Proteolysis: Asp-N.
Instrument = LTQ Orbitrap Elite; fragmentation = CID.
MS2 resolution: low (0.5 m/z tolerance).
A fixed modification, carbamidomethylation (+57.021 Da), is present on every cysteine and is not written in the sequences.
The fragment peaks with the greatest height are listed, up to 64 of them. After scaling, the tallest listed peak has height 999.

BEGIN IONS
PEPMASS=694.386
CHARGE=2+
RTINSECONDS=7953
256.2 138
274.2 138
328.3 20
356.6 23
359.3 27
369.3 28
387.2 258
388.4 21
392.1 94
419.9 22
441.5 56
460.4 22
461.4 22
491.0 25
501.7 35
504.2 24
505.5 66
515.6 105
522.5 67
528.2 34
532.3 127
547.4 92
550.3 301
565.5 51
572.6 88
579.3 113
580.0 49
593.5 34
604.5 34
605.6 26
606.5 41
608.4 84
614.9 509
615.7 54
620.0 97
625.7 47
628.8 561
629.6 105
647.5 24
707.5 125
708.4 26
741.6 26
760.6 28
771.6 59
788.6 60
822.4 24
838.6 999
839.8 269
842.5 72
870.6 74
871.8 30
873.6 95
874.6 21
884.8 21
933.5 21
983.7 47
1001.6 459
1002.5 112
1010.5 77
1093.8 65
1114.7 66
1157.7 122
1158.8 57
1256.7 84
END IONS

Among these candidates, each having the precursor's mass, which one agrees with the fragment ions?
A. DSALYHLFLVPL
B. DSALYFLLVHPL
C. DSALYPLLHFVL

Select C (DSALYPLLHFVL).

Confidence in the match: 0.99
Labelled peaks: 256.2 is b3-18; 274.2 is b3; 359.3 is a4; 369.3 is b4-18; 387.2 is b4; 388.4 is b4 M+1; 419.9 is y7^2; 532.3 is b5-18; 550.3 is b5; 579.3 is b10^2; 593.5 is y10^2; 628.8 is b11^2; 741.6 is y6; 760.6 is b7; 838.6 is y7; 839.8 is y7 M+1; 873.6 is b8; 874.6 is b8 M+1; 1001.6 is y8; 1002.5 is y8 M+1; 1010.5 is b9; 1114.7 is y9; 1157.7 is b10; 1158.8 is b10 M+1; 1256.7 is b11